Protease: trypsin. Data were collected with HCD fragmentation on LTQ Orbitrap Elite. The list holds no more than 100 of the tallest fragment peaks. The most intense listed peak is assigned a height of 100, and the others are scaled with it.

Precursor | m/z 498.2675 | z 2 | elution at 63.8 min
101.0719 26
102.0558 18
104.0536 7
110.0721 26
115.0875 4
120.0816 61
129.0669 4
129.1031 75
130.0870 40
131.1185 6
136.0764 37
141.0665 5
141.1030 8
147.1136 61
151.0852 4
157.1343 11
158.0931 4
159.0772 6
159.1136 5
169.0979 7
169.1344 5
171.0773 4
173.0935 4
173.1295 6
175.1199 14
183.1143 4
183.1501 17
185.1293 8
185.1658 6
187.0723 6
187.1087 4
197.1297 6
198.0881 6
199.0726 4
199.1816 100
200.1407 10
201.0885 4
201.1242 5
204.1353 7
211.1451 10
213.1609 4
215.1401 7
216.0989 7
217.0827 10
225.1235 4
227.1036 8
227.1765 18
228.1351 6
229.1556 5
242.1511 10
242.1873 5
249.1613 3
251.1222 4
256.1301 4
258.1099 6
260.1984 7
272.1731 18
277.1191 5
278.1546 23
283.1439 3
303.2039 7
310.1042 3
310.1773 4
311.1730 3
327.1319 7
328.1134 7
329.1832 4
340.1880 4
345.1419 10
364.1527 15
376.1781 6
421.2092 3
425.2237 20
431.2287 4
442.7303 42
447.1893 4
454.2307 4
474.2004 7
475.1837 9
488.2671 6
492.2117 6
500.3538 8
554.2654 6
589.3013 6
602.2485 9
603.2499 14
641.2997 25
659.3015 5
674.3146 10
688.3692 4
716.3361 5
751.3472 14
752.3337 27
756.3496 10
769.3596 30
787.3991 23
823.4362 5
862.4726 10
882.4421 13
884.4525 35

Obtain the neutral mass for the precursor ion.
Neutral mass = 2 × (m/z − 1.00728) = 994.520 Da.

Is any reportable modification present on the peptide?
No, nothing to report.

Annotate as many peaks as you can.
y1 +K = 147.11, y2 +M = 278.15, y3 +F = 425.22, y4 +E = 554.27, y5 +S = 641.30, y6 +Q = 769.36, y7 +L = 882.44, b2 +LL = 227.18, y1-H2O = 129.10, y1-NH3 = 130.09, y6-H2O = 751.35, y6-NH3 = 752.33, y6-H2O^2 = 376.18, a2 = 199.18, LQS-H2O internal = 311.17, QSE-H2O internal = 327.13, LQS internal = 329.18, QSE internal = 345.14, SEF internal = 364.15, QSEF internal = 492.21, Q immonium = 101.07, E immonium = 102.06, M immonium = 104.05, F immonium = 120.08

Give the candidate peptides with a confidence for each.
LLQSEFMK [confident, 99%]

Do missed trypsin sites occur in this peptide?
No missed cleavages.

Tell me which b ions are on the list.
b2.

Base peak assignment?
The ion at m/z 199.1816 is a2, corresponding to the first 2 residues (LL), charge 1+, minus CO.